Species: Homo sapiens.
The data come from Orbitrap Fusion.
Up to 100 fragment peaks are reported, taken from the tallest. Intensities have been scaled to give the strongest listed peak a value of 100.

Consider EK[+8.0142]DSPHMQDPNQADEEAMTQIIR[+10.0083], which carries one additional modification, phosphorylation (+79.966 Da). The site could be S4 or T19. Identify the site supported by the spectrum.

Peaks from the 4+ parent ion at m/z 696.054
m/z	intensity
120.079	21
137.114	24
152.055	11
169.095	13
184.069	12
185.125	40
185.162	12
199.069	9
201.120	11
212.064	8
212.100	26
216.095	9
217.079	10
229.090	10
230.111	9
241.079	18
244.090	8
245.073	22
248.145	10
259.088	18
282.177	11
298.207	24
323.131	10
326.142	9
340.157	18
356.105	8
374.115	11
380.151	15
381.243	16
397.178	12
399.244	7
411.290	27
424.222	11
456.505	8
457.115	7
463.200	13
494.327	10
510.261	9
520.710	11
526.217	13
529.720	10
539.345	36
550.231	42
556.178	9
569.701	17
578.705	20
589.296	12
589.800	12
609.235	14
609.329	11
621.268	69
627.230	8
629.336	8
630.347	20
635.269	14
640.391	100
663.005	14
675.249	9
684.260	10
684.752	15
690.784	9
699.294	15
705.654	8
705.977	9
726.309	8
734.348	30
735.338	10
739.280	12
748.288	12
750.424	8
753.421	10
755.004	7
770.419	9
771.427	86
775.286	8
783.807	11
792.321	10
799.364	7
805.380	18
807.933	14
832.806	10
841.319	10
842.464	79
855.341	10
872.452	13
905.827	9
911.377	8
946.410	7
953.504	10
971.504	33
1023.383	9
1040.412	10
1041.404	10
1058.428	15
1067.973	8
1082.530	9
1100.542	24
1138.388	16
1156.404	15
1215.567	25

S4 is the site: EK[+8.0142]DS[+79.9663]PHMQDPNQADEEAMTQIIR[+10.0083]. There is a fit between y5+ at 640.391, y6+ at 771.427 and y7+ at 842.464 and S4, and none between y5+ at 640.391, y6+ at 771.427 and y7+ at 842.464 and T19.

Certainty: very strong
Annotation: y1+ = 185.125 | internal-PN = 212.100 | internal-QD-CO = 216.095 | internal-DE-CO = 217.079 | internal-TQ = 230.111 | internal-EE-H2O = 241.079 | internal-QD = 244.090 | internal-DE = 245.073 | b2-H2O+ = 248.145 | internal-EE = 259.088 | y2+ = 298.207 | internal-PNQ = 340.157 | internal-DEE-H2O = 356.105 | internal-DEE = 374.115 | y3+ = 411.290 | b11+++ = 456.505 | internal-PNQAD = 526.217 | b9-H3PO4++ = 529.720 | y4+ = 539.345 | b9-H2O++ = 569.701 | b9++ = 578.705 | internal-PHMQD = 609.235 | b10++ = 627.230 | b11-H3PO4++ = 635.269 | y5+ = 640.391 | b11-H2O++ = 675.249 | b11++ = 684.260 | b11++ iso1 = 684.752 | b12-H3PO4++ = 699.294 | b12-H2O++ = 739.280 | b12++ = 748.288 | y6-H2O+ = 753.421 | y6+ = 771.427 | b13-NH3++ = 775.286 | b13++ = 783.807 | b14-H3PO4++ = 792.321 | b14-NH3++ = 832.806 | b14++ = 841.319 | y7+ = 842.464 | b15++ = 905.827 | y8-H2O+ = 953.504 | y8+ = 971.504 | b8-H2O+ = 1023.383 | b9-H3PO4+ = 1058.428 | y9-H2O+ = 1082.530 | y9+ = 1100.542 | b9-H2O+ = 1138.388 | b9+ = 1156.404 | y10+ = 1215.567